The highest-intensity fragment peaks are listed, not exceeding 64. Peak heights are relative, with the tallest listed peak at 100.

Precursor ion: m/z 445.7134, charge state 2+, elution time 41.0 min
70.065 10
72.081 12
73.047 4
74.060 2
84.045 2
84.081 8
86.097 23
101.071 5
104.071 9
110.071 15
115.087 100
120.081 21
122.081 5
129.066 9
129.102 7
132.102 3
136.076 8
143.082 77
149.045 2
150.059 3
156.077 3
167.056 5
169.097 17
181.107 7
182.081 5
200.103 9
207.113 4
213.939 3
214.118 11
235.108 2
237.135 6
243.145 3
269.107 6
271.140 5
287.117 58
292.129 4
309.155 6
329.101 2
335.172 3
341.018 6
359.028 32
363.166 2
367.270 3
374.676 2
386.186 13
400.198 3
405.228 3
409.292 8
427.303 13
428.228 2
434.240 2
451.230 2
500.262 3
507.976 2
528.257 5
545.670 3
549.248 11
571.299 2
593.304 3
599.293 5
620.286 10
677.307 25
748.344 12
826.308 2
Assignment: AAAGAYVHM
ID confidence: firm, 99%
Not ruled out: n/a
Mods: none | Protein: Bax inhibitor 1 (TMBIM6, P55061) | Stretches of unproven order: none
Assignments: 115.09 -> a_2+; 143.08 -> b_2+; 287.12 -> y_2+; 677.31 -> y_6+; 110.07 -> imm H; 386.19 -> y_3+; 748.34 -> y_7+; 72.08 -> imm V; 549.25 -> y_4+; 214.12 -> b_3+; 620.29 -> y_5+; 200.10 -> AAG internal; 129.07 -> AG internal; 136.08 -> imm Y; 269.11 -> y_2-H2O+; 237.14 -> VH internal; 271.14 -> b_4+; 101.07 -> AG-CO internal; 207.11 -> AY-CO internal; 292.13 -> GAY internal; 243.15 -> a_4+; 400.20 -> YVH internal; 150.06 -> y_1+; 363.17 -> AGAY internal; 374.68 -> y_7++; 235.11 -> AY internal

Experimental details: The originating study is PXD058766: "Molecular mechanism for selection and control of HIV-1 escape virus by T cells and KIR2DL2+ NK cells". Species in the dataset: Homo sapiens and Human immunodeficiency virus 1. Recorded for this sample: strain: CD4.221-C*12:02; material: B lymphoblastoid cells; treatment: HIV-1 NL4-3 PolV472A infection; genotype: virus Pol V472A mutant; time: 3 days post infection; extract: HLA class I peptides (W6/32 immunoprecipitation); fraction: odd fraction pool. Enzyme field: none; sample not digested. MS used: Q Exactive HF.